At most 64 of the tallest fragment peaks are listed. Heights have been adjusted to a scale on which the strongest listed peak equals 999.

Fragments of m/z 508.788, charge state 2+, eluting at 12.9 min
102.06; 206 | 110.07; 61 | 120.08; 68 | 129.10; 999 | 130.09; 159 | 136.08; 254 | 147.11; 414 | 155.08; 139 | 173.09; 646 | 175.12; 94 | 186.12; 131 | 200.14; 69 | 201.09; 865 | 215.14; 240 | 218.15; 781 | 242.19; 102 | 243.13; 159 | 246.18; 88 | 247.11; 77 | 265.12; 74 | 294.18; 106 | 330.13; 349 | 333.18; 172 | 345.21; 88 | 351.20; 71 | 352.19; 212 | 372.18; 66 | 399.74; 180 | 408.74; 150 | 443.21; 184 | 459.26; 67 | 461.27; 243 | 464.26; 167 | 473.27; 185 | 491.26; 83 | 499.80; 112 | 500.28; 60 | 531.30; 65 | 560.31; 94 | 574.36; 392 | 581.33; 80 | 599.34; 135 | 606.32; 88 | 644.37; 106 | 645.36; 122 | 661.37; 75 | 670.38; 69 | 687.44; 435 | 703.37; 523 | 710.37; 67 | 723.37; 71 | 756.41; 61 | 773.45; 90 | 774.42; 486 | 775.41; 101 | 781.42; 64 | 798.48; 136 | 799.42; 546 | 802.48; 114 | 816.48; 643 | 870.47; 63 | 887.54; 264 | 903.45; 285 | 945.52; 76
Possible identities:
1) AEELLKDAK (prob. 99%)
Mods: none
Formula: C44H77N11O16
Theoretical neutral mass: 1015.5550 Da
Explained intensity: 63%
Bonds covered: 8 of 8
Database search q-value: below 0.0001
Protein match: Periplasmic chaperone PpiD (Celly_0796, F0RCF1)
Location: 375-383
Species: Cellulophaga lytica
Precursor neutral mass: 1015.561 Da
Interpreted peaks:
* 102.06 = Imm-E
* 129.10 = y1-18
* 130.09 = y1-17
* 147.11 = y1
* 173.09 = a2
* 200.14 = y2-18
* 201.09 = b2
* 215.14 = internal-EL-28
* 218.15 = y2
* 242.19 = internal-LK
* 243.13 = internal-EL
* 330.13 = b3
* 333.18 = y3
* 372.18 = internal-EEL
* 399.74 = y7-18^2
* 408.74 = y7^2
* 461.27 = y4
* 464.26 = y8-18^2
* 473.27 = y8^2
* 574.36 = y5
* 687.44 = y6
* 798.48 = y7-18
* 799.42 = b7
* 816.48 = y7
* 945.52 = y8

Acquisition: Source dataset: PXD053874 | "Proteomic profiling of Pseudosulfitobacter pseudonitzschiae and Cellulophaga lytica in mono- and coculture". The study covers Cellulophaga lytica and Pseudosulfitobacter pseudonitzschiae. Conditions of this sample: material: cells from agar colonies; medium: RMAR agar (1.2% agar). Digestion of the proteins employed trypsin. Fragmentation: HCD; instrument: Orbitrap Exploris 480.